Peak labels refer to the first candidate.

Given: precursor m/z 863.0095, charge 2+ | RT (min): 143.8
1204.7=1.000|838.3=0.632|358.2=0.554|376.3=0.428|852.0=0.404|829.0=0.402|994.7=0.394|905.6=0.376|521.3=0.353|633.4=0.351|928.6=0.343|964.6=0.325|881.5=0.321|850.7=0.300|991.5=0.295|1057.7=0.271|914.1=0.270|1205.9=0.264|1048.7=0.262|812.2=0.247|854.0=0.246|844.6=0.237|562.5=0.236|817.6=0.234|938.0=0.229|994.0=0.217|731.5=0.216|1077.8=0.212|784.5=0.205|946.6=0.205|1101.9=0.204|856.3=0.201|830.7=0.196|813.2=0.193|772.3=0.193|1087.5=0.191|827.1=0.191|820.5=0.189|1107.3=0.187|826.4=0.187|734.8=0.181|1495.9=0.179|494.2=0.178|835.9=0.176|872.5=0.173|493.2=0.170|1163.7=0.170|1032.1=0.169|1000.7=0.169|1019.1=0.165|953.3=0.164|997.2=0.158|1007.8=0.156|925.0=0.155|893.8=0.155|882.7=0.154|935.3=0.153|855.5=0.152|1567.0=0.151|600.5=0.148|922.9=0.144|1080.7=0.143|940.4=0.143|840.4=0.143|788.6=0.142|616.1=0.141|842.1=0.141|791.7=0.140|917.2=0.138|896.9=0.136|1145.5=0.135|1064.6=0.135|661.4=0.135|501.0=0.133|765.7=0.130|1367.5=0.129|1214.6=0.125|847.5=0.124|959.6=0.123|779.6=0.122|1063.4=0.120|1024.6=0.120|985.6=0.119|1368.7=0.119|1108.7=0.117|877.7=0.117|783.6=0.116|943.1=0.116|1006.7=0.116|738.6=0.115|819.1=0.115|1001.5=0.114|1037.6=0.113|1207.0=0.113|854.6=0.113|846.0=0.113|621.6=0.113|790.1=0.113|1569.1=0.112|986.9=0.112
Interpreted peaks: y1 +K(tmt) at 376.3 | y2 +W at 562.5 | y3 +A at 633.4 | y5 +FT at 881.5 | y6 +I at 994.7 | y8 +PI at 1204.7 | b2 +(tmt)-GA at 358.2 | b3 +Y at 521.3 | b5 +PI at 731.5 | b6 +I at 844.6 | b9 +FTA at 1163.7 | a3 at 493.2 | p-H2O(2+) at 854.0 | y5 iso1 at 882.7
Candidates, best first:
- (tmt)-GAYPIIFTAWK(tmt)	very strong
Modifications: a TMT 6/10/11-plex tag on the N-terminus and a TMT 6/10/11-plex tag on K11 | Calculated monoisotopic mass: 1724.0067 Da | Precursor error: -1.3 ppm | Share of listed intensity explained: 24% | Bonds covered: 7 of 10 | Source protein: Armadillo repeat-containing protein 6 (ARMC6, Q6NXE6) | Protein's organism: Homo sapiens | Precursor neutral mass: 1724.004 Da | Residues whose order the peaks leave open: G1-A2, P4-I5, F7-T8

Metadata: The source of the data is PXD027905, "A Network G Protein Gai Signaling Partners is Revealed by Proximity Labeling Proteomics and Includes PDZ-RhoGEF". The sample under study is from Homo sapiens. Cleaved with trypsin. Instrument: Orbitrap Fusion (fragmentation by CID). Fragment masses are of low resolution, good to about 0.5 m/z.